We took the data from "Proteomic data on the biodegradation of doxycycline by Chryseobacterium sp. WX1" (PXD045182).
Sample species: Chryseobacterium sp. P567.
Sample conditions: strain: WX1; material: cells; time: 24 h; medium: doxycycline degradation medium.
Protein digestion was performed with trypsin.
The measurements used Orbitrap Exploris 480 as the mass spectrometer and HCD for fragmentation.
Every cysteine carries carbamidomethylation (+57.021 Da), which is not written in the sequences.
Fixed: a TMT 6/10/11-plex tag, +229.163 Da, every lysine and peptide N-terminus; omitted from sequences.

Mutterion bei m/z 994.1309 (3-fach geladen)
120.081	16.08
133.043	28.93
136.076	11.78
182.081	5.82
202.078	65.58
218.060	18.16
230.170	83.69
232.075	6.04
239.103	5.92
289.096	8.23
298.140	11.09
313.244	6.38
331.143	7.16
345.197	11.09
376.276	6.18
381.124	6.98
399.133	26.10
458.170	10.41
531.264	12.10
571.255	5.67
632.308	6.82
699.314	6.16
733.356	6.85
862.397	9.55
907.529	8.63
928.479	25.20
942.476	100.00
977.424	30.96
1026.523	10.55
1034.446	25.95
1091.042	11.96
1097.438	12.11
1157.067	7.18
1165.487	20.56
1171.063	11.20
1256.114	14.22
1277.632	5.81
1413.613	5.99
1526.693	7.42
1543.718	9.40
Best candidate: DGETTEDGMFTLKPAECLGACGY - 0.99
PTMs: only the fixed ones; Intensity explained: 80%; Cleavages seen: 18 of 22; Neutral mass: 2979.371 Da; Stretches of unproven order: G2-E3, F10-T11, P14-A15, L18-G19
Fragment ions: 120.081 -> imm F; 133.043 -> imm C(cam); 136.076 -> imm Y; 182.081 -> y1; 218.060 -> int. CG; 230.170 -> cleaved tag; 232.075 -> int. AC; 239.103 -> y2; 289.096 -> int. GAC; 298.140 -> int. PAE; 331.143 -> int. CLG; 345.197 -> b1; 381.124 -> y3-18; 399.133 -> y3; 458.170 -> int. PAEC; 531.264 -> b3; 571.255 -> int. PAECL; 632.308 -> b4; 733.356 -> b5; 862.397 -> b6; 942.476 -> b13^2+; 977.424 -> b7; 1026.523 -> b15^2+; 1034.446 -> b8; 1091.042 -> b16^2+; 1097.438 -> y10; 1165.487 -> b9; 1171.063 -> b17^2+; 1256.114 -> b19^2+; 1413.613 -> b11; 1526.693 -> b12